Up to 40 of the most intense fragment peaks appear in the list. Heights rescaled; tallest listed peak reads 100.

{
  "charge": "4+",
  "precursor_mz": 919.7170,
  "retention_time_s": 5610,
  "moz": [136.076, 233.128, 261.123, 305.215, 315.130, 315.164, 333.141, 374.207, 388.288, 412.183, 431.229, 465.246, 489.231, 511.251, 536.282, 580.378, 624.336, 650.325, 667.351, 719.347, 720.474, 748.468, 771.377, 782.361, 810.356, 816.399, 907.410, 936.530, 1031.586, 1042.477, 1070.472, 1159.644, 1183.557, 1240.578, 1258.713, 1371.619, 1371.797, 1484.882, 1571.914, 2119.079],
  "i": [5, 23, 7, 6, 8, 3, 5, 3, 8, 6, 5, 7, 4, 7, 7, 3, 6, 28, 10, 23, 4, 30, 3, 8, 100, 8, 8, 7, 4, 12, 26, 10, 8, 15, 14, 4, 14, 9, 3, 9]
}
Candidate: (+304.21)-C(+57.02)ANC(+57.02)PYLGMPAFK(+304.21)PGEQVLLSSSNLQDA - very likely
PTMs: a TMTpro tag on the N-terminus, carbamidomethylation on C1, carbamidomethylation on C4 and a TMTpro tag on K13
Share of listed intensity explained: 74%
Bond coverage: 11 of 27
From protein: Anamorsin (Ciapin1, Q5XID1)
Order taken from the database: P10-K13, P14-L25, Q26-A28
What each peak is:
y3: 333.141
b1: 465.246
b2: 536.282
b3: 650.325
b4: 810.356
b5: 907.410
b6: 1070.472
b7: 1183.557
b8: 1240.578
b9: 1371.619
b13: 2119.079
y3-H2O: 315.130
a4: 782.361
a6: 1042.477
int(PY-CO): 233.128
int(PY): 261.123
int(SNL): 315.164
int(PYL): 374.207
int(PGEQ): 412.183
int(PYLG): 431.229
int(PGEQV): 511.251
int(FK(+304.21)): 580.378
int(PGEQVL): 624.336
int(PAFK(+304.21)): 748.468
immonium Y: 136.076
intact tag: 305.215

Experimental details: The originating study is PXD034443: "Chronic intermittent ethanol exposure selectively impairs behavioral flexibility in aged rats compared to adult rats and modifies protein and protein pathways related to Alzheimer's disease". The sample under study is from Rattus norvegicus. The sample: material: hippocampus; time: aged (70 weeks old at start); tmt mix: ethanol gavage and water gavage rats; fraction: 9. Digestion protease: trypsin. The spectra were recorded on Q Exactive HF.